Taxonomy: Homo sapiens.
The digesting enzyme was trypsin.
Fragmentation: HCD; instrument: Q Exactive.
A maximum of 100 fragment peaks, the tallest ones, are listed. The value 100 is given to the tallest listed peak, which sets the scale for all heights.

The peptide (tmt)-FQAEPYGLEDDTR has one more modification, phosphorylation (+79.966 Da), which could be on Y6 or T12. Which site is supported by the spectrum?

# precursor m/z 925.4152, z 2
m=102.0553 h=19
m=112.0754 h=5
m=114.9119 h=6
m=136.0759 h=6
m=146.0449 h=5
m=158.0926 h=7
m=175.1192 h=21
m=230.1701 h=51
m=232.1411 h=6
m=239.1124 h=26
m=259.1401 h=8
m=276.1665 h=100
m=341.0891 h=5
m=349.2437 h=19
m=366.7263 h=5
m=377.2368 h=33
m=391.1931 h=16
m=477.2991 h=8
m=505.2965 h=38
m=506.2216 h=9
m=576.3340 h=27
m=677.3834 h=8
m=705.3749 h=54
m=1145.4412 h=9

With the modification at Y6, the peptide reads (tmt)-FQAEPY(ph)GLEDDTR. Supporting ion data: y(2) at 276.1665, y(3) at 391.1931 and y(4) at 506.2216. Fit: Y6, not T12.

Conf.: near certain, 99%
Peak annotations: 276.1665 y(2) | 705.3749 b(4) | 230.1701 tag ion | 505.2965 b(2) | 377.2368 b(1) | 576.3340 b(3) | 175.1192 y(1) | 349.2437 a(1) | 102.0553 imm E | 391.1931 y(3) | 506.2216 y(4) | 1145.4412 y(9) | 259.1401 y(2)-NH3 | 477.2991 a(2) | 677.3834 a(4) | 158.0926 y(1)-NH3 | 136.0759 imm Y | 341.0891 int PY(ph)